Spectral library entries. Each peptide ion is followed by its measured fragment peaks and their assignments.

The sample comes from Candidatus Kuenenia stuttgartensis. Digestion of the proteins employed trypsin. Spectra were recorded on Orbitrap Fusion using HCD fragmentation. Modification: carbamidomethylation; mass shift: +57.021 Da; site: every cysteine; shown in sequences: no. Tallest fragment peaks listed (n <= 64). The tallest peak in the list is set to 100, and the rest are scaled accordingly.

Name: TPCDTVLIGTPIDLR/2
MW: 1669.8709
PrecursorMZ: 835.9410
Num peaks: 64
130.893 4
133.044 9 imm. C(cam)
148.321 3
158.447 4
160.044 8
171.114 9 a2
173.471 11
175.120 6 y1
176.021 4
178.054 73
199.109 6 b2
199.182 8 int LI-CO
210.027 100
227.177 14 int LI
243.135 5
258.092 6 int PC
260.042 4
262.058 19
288.205 48 y2
296.046 6
297.110 7
300.157 4
314.173 6
356.220 31
359.104 4 int CDT-H2O
373.120 18 int PCD
377.114 5 int CDT
411.190 6
414.055 5
427.257 17
429.200 5
455.082 10
456.157 9 b4-H2O
469.305 10
473.093 5
474.168 18 b4
481.232 4
512.347 4
540.342 6
555.226 4
557.206 8 b5-H2O
573.237 6 int PCDTV
575.216 9 b5
613.370 18 y5
638.263 4
646.290 6 a6
655.369 6
656.275 13 b6-H2O
674.285 11 b6
686.322 7 int PCDTVL
714.419 8 y6
769.359 7 b7-H2O
771.440 74 y7
785.924 4
787.370 10 b7
827.443 5
884.525 43 y8
900.454 5 b8
997.609 50 y9
1096.677 18 y10
1197.725 10 y11
1312.753 10 y12
1472.784 8 y13
1473.786 10 y13 isotope
Posterior probability: 99%

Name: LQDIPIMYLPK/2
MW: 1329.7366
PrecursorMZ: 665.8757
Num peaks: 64
120.082 29
129.103 5 y1-H2O
131.119 24
147.114 5 y1
173.472 4
178.054 13
183.150 10 int IP-CO
185.166 5
201.125 4
204.135 3
208.098 5
210.027 7
211.145 11 int IP
221.078 4
225.125 17 b2-NH3
226.156 4 y2-H2O
235.109 12
242.151 48 b2
244.094 23 int QD
244.131 8
244.167 29 y2
263.104 8
277.120 3
295.113 4 int MY
303.204 4
340.152 14 b3-NH3
342.186 19 int PIM
357.179 100 b3
357.251 13 y3
408.198 5 int IMY
425.242 4
431.251 6 y7++
439.257 4 int DIPI
442.268 13 a4
470.264 4 b4
477.255 12
487.294 4
505.251 40 int PIMY
520.316 9 y4
524.268 5
570.299 8
579.278 3
590.340 15
600.331 6 y10-H2O++
618.335 37 int PIMYL
620.328 6
645.412 5
646.414 7
651.357 10 y5
653.311 6
733.363 19
736.349 9
754.360 7
764.442 4 y6
767.398 9
838.436 6
846.447 7
861.495 98 y7
901.429 4
974.579 12 y8
1058.584 3
1086.578 4
1089.607 37 y9
1200.639 6 y10-NH3
Posterior probability: 99%